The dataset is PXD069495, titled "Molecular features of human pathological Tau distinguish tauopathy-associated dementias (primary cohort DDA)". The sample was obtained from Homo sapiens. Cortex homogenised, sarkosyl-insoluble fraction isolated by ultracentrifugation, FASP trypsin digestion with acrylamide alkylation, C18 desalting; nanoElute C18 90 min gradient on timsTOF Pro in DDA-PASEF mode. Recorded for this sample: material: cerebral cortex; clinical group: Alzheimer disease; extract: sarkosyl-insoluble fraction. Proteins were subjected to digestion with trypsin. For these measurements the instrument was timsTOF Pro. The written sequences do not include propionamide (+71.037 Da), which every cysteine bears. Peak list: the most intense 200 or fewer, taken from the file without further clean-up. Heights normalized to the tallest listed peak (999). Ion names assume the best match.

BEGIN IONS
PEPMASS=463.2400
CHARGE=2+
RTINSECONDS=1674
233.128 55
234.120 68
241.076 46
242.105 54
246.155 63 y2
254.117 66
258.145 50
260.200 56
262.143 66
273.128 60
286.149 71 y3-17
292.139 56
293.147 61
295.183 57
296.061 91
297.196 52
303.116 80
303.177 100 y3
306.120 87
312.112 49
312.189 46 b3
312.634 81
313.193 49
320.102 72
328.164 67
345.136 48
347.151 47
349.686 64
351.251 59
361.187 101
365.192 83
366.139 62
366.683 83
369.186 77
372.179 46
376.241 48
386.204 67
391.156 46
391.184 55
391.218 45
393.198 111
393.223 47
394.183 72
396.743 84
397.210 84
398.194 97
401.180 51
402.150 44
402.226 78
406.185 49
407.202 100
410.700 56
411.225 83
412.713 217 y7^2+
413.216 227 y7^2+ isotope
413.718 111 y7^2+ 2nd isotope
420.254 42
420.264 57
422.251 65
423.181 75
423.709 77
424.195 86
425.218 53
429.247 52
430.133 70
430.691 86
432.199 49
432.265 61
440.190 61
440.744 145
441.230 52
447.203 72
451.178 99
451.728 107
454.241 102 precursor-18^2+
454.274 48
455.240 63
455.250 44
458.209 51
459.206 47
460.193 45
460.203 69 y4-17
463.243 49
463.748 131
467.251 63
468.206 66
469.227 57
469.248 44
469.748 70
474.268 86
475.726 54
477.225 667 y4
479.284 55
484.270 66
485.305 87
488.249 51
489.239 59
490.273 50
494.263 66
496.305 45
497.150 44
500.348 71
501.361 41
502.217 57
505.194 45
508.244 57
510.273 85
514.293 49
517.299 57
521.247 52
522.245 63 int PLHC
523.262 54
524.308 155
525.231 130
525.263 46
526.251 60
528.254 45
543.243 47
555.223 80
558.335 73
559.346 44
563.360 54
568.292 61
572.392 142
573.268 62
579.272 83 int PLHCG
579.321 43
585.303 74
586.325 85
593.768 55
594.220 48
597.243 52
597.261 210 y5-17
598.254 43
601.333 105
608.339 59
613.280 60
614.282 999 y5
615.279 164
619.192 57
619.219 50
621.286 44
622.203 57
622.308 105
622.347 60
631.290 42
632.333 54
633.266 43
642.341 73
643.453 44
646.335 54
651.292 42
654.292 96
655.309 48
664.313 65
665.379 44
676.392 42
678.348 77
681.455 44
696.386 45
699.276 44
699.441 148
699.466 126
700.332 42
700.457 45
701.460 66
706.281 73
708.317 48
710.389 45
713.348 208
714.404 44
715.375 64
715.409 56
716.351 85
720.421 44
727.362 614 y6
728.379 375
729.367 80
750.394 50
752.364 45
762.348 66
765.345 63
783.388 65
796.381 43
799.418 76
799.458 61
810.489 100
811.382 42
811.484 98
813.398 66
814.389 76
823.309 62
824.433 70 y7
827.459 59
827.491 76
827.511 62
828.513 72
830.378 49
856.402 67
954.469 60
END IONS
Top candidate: TPLHCGAR
Confidence: very strong
Modifications: only the fixed ones
Precursor mass error: +5.9 ppm
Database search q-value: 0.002
From protein: Ankyrin-3 (ANK3, Q12955)
Residues: 303-310
Observed mass: 924.465 Da
Cleavage: one end was not made by the enzyme
Residues the ladder does not order: A7-R8